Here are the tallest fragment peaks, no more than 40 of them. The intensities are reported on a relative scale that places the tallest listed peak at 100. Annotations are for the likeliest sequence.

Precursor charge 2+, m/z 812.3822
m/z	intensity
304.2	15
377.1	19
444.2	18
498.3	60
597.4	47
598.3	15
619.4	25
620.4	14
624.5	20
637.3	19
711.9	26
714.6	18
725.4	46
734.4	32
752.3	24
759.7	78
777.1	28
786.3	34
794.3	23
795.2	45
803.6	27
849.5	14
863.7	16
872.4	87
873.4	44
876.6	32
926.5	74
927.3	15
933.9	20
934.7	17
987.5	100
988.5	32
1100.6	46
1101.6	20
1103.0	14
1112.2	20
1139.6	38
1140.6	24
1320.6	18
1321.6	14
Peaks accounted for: {"304.2": "y(2)+", "498.3": "y(3)+", "597.4": "y(4)+", "725.4": "y(5)+", "872.4": "y(6)+", "987.5": "y(7)+", "1100.6": "y(8)+", "624.5": "y(9)++", "377.1": "b(4)+", "637.3": "b(6)+", "752.3": "b(7)+", "1320.6": "b(11)+", "619.4": "b(6)-H2O+", "734.4": "b(7)-H2O+", "803.6": "prec-H2O++", "598.3": "y(4)+ M+1", "873.4": "y(6)+ M+1", "988.5": "y(7)+ M+1", "1101.6": "y(8)+ M+1", "1321.6": "b(11)+ M+1"}
Matches:
- FGGDFLDFQVH[Carbamidomethyl]ER 0.80
- FGGDFLDFQVHE[Carbamidomethyl]R 0.10
Localization is not certain.

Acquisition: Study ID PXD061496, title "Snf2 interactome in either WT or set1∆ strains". Species: Saccharomyces cerevisiae. Sample conditions: material: Snf2-GFP affinity purification; extract: GFP nanobody pull-down, in-gel trypsin digest. The digest was prepared with trypsin. The measurements were made on Orbitrap Fusion. The fragment scans are low resolution (about ±0.5 m/z).